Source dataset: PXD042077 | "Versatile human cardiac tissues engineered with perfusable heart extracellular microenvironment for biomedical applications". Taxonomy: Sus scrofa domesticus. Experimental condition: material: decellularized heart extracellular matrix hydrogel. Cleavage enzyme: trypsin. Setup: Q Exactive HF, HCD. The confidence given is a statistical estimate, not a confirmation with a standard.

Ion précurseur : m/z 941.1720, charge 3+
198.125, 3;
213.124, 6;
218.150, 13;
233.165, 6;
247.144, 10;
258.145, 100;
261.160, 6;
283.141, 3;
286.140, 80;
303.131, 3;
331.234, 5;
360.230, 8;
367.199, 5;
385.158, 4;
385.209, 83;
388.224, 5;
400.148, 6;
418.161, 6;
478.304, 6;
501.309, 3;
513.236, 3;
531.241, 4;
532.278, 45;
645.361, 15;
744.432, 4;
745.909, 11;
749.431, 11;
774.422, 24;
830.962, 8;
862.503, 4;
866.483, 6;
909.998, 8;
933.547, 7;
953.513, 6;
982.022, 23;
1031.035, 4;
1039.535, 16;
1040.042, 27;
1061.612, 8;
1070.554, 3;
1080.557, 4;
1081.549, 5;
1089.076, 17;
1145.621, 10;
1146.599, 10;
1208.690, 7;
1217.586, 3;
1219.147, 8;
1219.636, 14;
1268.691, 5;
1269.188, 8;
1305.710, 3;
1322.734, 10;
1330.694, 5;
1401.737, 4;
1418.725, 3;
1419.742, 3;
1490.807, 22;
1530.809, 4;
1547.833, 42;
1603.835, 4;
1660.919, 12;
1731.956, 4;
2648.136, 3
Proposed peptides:
  [Carbamidomethyl]-DIVFLVDGSSALGPANFQAIRDFIAK 75%
  none of these 25%
What each peak is:
198.125, 3 <?>;
213.124, 6 <?>;
218.150, 13 <y2>;
233.165, 6 <int. FL-CO>;
247.144, 10 <int. VF>;
258.145, 100 <a2>;
261.160, 6 <int. FL>;
283.141, 3 <int. PAN>;
286.140, 80 <b2>;
303.131, 3 <int. GSSA>;
331.234, 5 <y3>;
360.230, 8 <int. IVF>;
367.199, 5 <b3-H2O>;
385.158, 4 <?>;
385.209, 83 <b3>;
388.224, 5 <?>;
400.148, 6 <?>;
418.161, 6 <?>;
478.304, 6 <y4>;
501.309, 3 <?>;
513.236, 3 <?>;
531.241, 4 <?>;
532.278, 45 <b4>;
645.361, 15 <b5>;
744.432, 4 <b6>;
745.909, 11 <y13(2+)>;
749.431, 11 <y6>;
774.422, 24 <y14(2+)>;
830.962, 8 <y15(2+)>;
862.503, 4 <?>;
866.483, 6 <y16(2+)>;
909.998, 8 <y17(2+)>;
933.547, 7 <y8>;
953.513, 6 <y18(2+)>;
982.022, 23 <y19(2+)>;
1031.035, 4 <?>;
1039.535, 16 <y20(2+)>;
1040.042, 27 <y20(2+) iso1>;
1061.612, 8 <y9>;
1070.554, 3 <?>;
1080.557, 4 <y21-NH3(2+)>;
1081.549, 5 <?>;
1089.076, 17 <y21(2+)>;
1145.621, 10 <y22(2+)>;
1146.599, 10 <?>;
1208.690, 7 <y10>;
1217.586, 3 <?>;
1219.147, 8 <y23(2+)>;
1219.636, 14 <?>;
1268.691, 5 <y24(2+)>;
1269.188, 8 <y24(2+) iso1>;
1305.710, 3 <?>;
1322.734, 10 <y11>;
1330.694, 5 <?>;
1401.737, 4 <?>;
1418.725, 3 <?>;
1419.742, 3 <?>;
1490.807, 22 <y13>;
1530.809, 4 <y14-NH3>;
1547.833, 42 <y14>;
1603.835, 4 <?>;
1660.919, 12 <y15>;
1731.956, 4 <y16>;
2648.136, 3 <?>